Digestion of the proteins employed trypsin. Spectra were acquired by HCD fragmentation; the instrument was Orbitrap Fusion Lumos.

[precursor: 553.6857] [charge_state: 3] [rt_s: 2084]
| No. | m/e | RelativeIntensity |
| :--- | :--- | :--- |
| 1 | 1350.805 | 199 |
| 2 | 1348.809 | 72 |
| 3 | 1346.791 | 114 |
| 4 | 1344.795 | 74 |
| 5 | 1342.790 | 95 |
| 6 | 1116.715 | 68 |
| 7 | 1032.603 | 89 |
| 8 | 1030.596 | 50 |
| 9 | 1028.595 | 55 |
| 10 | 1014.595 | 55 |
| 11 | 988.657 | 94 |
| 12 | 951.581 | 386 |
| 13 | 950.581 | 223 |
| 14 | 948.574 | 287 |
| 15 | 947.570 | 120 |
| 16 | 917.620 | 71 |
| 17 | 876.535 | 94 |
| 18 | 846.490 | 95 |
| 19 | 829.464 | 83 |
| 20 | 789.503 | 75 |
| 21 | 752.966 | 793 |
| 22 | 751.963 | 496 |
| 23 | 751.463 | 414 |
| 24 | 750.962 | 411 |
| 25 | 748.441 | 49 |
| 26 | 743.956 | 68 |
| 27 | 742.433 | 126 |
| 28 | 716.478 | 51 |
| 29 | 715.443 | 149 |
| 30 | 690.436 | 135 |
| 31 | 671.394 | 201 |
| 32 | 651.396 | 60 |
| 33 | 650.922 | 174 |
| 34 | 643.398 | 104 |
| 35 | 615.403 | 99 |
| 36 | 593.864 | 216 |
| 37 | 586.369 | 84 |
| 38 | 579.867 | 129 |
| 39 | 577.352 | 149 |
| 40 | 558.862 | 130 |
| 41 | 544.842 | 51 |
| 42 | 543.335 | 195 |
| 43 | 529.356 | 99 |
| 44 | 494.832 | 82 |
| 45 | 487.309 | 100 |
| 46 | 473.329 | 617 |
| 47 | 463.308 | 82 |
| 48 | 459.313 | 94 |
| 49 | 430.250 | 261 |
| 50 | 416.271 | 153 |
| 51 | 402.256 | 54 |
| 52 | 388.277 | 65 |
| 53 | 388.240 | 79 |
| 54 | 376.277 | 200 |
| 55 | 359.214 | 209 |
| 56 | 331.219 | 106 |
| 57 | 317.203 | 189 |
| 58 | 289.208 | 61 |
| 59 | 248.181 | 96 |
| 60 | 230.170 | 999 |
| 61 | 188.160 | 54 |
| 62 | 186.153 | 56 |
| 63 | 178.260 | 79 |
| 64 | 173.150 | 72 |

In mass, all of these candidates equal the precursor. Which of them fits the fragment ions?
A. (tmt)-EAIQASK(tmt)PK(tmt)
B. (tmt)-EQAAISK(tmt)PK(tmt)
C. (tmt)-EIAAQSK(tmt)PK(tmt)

A, sequence (tmt)-EAIQASK(tmt)PK(tmt). Totals of matched b and y ions: 17 for A, 9 for B and 12 for C.

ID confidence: firm, 99%
Fragment matches: 376.28 y1, 473.33 y2, 917.62 y4, 459.31 y4^2, 988.66 y5, 494.83 y5^2, 1116.72 y6, 558.86 y6^2, 615.40 y7^2, 650.92 y8^2, 359.21 b1, 430.25 b2, 543.34 b3, 671.39 b4, 742.43 b5, 829.46 b6, 593.86 b7^2, 331.22 a1, 402.26 a2, 643.40 a4, 230.17 tag ion